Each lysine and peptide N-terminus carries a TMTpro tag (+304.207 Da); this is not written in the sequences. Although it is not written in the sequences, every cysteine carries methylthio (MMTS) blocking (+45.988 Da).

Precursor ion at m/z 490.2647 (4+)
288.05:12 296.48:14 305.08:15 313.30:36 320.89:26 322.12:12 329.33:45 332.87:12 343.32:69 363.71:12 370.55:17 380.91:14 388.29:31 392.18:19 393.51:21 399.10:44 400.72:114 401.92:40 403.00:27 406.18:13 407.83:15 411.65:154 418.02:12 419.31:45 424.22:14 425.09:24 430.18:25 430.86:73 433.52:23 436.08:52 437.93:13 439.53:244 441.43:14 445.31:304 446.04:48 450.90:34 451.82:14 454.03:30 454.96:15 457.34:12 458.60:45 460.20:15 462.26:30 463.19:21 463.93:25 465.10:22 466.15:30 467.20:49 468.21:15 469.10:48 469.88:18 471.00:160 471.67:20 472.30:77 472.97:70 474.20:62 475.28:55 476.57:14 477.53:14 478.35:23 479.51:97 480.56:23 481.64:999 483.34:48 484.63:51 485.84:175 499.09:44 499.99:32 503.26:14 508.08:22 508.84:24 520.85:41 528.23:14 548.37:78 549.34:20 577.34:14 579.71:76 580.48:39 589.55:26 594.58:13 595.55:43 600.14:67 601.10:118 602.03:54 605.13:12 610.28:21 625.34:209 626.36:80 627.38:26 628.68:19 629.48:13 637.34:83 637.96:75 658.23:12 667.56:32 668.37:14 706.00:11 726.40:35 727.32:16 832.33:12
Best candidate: NEHDKTPEHSR
Probability correct: 0.99
Close rivals: none
Theoretical neutral mass: 1957.0263 Da
Error: +1.7 ppm
Intensity explained: 27%
Bonds covered: 6 of 10
Protein match: Paired amphipathic helix protein Sin3b (SIN3B, O75182)
Position in protein: 257-267
Neutral mass: 1957.030 Da
Labelled peaks: {"b6^3+": 445.31, "y5": 625.34, "parent-H2O^4+": 485.84, "y9^3+": 471.00, "b5^3+": 411.65, "b4^2+": 400.72, "y8^2+": 637.34, "y5 13C": 626.36, "b2": 548.37, "b1": 419.31, "y6": 726.40, "b2 13C": 549.34, "y6 13C": 727.32}

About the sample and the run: The specimen is from Homo sapiens. The sample: strain: neuroblastoma cell line expressing inducible ALK-BirA*; material: cells; extract: streptavidin pull-down of biotinylated proteins. Peptides were produced with trypsin as the protease. Setup: Orbitrap Fusion Lumos, CID. The fragment scans are low resolution (about ±0.5 m/z).